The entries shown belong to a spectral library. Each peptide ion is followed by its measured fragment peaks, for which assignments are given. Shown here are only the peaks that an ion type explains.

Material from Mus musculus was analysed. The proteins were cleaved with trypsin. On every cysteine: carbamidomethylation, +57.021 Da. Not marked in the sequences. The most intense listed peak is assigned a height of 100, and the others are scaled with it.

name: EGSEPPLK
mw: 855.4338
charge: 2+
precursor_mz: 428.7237
masses: [102.055,129.102,130.086,147.113,169.061,183.149,189.087,195.112,199.071,209.091,211.143,217.082,227.102,256.093,260.196,308.197,357.249,436.291,454.302,565.334,583.343,670.374,727.394]
heights: [32,40,13,25,13,4,6,4,16,3,3,15,2,9,6,6,27,5,100,8,3,6,6]
assignment: ["a1","y1-H2O","y1-NH3","y1","b2-H2O","int PL-CO","int SE-CO","int PP","int SE-H2O","int EP-H2O","int PL","int SE","int EP","b3-H2O","y2","int PPL","y3","y4-H2O","y4","y5-H2O","y5","y6","y7"]
Confidence in the match: near certain

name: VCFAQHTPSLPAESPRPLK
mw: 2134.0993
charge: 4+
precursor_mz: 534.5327
masses: [101.071,102.055,110.072,120.081,129.102,130.086,133.043,141.102,147.113,157.096,167.081,169.097,185.092,201.123,232.111,239.114,260.106,280.112,280.165,298.139,298.176,308.106,349.222,379.143,385.173,438.211,484.230,488.781,497.787,554.329,610.403,697.436,826.483,897.514,994.568,1291.748]
heights: [10,11,29,55,34,15,11,23,23,7,14,27,17,9,16,12,37,14,14,17,6,6,8,6,6,7,5,7,87,7,34,41,47,48,100,7]
assignment: ["immonium Q","immonium E","immonium H","immonium F","y1-H2O","y1-NH3","immonium C(cam)","int PA-CO","y1","int PS-CO","int PS-H2O","int PA","int PS","int SL","a2","int HT","b2","int CF-CO","int PSL-H2O","int PAE","int PSL","int CF","y6^2","int CFA","int PAES","int AQHT","int FAQH","y9-H2O^2","y9^2","y10^2","y5","y6","y7","y8","y9","y12"]
Confidence in the match: near certain

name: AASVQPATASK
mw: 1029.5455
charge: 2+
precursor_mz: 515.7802
masses: [101.071,115.087,129.102,130.086,141.102,143.081,147.112,159.077,159.113,169.098,187.107,212.103,228.134,230.113,234.144,240.134,252.133,258.144,270.143,297.157,301.185,305.181,311.172,315.164,329.181,341.181,342.687,406.229,428.213,439.228,477.266,556.305,574.319,684.368,685.353,702.382,801.444,888.480]
heights: [9,24,16,6,6,25,9,4,29,2,14,24,10,16,9,4,6,2,5,4,5,9,14,3,3,4,12,11,3,4,7,7,100,18,39,19,10,18]
assignment: ["immonium Q","a2","y1-H2O","y1-NH3","int PA-CO","b2","y1","int AS","int SV-CO","int PA","int SV","b3-H2O","int VQ","b3","y2","int ASV-H2O","int PAT-H2O","int ASV","int PAT","int QPA","a4","y3","b4-H2O","int SVQ","b4","int PATA","y7-H2O^2","y4","int PATAS","b5-H2O","y5","y6-H2O","y6","y7-H2O","y7-NH3","y7","y8","y9"]
Confidence in the match: near certain